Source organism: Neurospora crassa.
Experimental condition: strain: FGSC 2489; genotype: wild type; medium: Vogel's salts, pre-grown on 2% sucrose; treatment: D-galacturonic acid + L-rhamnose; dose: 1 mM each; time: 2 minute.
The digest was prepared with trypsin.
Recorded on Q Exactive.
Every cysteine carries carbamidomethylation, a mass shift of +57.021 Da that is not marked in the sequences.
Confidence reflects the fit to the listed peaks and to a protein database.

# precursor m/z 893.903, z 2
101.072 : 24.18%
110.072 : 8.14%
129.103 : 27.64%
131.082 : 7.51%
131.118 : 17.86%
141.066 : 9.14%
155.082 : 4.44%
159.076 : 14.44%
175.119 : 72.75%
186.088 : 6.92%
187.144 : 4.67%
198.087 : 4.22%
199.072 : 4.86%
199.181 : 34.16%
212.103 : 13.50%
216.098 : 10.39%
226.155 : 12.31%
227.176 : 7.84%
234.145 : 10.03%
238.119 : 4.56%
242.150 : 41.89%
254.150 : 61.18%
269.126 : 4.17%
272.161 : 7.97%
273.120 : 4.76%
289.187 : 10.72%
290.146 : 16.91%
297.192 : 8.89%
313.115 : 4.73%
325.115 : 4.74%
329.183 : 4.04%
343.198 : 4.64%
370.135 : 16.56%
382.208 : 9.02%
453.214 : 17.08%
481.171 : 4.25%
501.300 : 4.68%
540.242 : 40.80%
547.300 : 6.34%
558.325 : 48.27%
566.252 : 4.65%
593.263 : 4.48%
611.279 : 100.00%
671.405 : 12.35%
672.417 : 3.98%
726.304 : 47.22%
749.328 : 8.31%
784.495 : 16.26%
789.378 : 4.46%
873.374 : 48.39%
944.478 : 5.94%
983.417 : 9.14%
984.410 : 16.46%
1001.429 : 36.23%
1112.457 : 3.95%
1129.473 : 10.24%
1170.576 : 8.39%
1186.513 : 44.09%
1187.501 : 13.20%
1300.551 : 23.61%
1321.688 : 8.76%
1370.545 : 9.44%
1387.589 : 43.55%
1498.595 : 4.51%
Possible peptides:
  GTLQSNGQQFDASYDR | confident, 99%
PTMs: none | Formula: C74H111N23O29 | Theoretical neutral mass: 1785.7918 Da | Protein match: FK506-binding protein 2 (fkr-5, O60046) | Protein's organism: Neurospora crassa | Observed mass: 1785.791 Da | Residues the ladder does not order: G1-T2, G7-Q8
Peak labels: 101.072 = imm. Q; 131.082 = a2; 141.066 = b2-H2O; 159.076 = b2; 175.119 = y1; 186.088 = internal GQ; 198.087 = internal QS-H2O; 216.098 = internal QS; 242.150 = internal LQ; 254.150 = b3-H2O; 272.161 = b3; 273.120 = y2-NH3; 290.146 = y2; 329.183 = internal LQS; 343.198 = internal TLQ; 382.208 = b4-H2O; 453.214 = y3; 540.242 = y4; 593.263 = y5-H2O; 611.279 = y5; 726.304 = y6; 749.328 = y13-H2O^2+; 873.374 = y7; 983.417 = y8-H2O; 984.410 = y8-NH3; 1001.429 = y8; 1112.457 = y9-NH3; 1186.513 = y10; 1300.551 = y11; 1387.589 = y12